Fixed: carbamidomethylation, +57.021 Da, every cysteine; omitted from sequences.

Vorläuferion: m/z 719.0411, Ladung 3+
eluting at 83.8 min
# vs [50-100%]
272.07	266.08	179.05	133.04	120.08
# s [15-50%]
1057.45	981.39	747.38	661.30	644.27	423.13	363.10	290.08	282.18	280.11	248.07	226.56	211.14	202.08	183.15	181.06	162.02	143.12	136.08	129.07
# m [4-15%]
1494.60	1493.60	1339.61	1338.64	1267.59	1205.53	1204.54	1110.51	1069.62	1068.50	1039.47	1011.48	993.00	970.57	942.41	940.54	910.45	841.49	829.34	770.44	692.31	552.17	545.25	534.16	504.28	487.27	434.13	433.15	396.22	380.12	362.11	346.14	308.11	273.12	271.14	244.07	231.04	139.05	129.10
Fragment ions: 120.08 F immonium, 129.10 y1-H2O, 136.08 Y immonium, 143.12 a2, 504.28 y6, 747.38 y8, 910.45 y9, 940.54 b9, 993.00 y19 2+, 1011.48 y10, 1068.50 y11
Best hit: GLPNRVFGVFGTYGWSGGGVK
Confidence: 0.90
Molecular formula: C101H147N27O26; Calculated mass: 2154.1011 Da; Precursor error: +0.2 ppm; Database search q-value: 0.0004; Protein match: Flavoprotein (Ferpe_0664, H9UB99); Location: 331-351; Residues the ladder does not order: G1-L2, P3-V9, G14-W15, S16-K21

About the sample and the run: Source species: Fervidobacterium pennivorans DSM 9078. Experimental condition: strain: DSM 9078; genome: CP003260. The enzyme used for digestion was trypsin. The mass spectrometer used for acquisition was Orbitrap Exploris 480.